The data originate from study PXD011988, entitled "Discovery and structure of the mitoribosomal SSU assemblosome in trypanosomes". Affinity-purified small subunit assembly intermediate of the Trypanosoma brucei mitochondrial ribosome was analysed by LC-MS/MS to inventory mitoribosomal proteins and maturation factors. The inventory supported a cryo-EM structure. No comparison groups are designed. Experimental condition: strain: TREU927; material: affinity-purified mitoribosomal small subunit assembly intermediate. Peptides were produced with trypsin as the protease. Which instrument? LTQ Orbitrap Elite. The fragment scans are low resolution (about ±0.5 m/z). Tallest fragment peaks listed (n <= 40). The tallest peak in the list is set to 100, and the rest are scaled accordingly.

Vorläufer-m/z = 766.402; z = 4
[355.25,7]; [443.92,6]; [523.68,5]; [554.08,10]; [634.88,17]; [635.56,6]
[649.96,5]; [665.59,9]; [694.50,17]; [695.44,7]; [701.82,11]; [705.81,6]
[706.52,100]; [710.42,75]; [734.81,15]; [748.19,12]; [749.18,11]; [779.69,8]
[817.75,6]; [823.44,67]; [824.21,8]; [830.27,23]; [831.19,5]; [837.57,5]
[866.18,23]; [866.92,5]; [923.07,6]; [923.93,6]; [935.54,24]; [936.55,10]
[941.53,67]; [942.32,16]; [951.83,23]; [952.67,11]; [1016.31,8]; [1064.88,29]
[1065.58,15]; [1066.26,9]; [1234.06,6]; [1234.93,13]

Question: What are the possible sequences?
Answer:
- AGLPEKPEIPEGWTIDRKPGVTHFTMR, 99%

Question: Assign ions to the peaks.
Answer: 554.08 is y4, 634.88 is y16+++, 665.59 is y11++, 705.81 is b19+++, 710.42 is y18+++, 779.69 is y13++, 823.44 is y21+++, 830.27 is y14++, 866.18 is y22+++, 923.07 is y15++, 935.54 is b9, 936.55 is b9 M+1, 941.53 is y24+++, 951.83 is y16++, 1016.31 is y17++, 1064.88 is y18++, 1234.06 is y21++